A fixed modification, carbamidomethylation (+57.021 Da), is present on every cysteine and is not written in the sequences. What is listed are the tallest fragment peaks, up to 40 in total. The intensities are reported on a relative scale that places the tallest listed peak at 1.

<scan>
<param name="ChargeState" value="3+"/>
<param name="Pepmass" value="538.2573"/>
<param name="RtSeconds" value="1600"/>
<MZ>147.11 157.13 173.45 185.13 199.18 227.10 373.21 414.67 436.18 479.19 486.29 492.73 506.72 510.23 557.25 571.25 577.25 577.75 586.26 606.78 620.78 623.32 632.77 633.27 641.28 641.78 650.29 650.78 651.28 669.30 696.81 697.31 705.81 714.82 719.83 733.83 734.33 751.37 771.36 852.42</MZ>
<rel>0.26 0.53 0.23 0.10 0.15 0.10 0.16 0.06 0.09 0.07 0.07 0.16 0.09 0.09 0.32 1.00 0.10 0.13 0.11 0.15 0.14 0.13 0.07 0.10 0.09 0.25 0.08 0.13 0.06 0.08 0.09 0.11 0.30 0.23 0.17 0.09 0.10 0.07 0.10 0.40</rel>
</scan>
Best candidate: unidentified
Observed mass: 1611.750 Da

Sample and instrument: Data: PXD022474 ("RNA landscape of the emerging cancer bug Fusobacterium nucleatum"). The specimen is from Fusobacterium nucleatum subsp. nucleatum ATCC 23726. Recorded for this sample: strain: ATCC 23726. Peptides were produced with trypsin as the protease. Instrument: Orbitrap Fusion; fragmentation: HCD.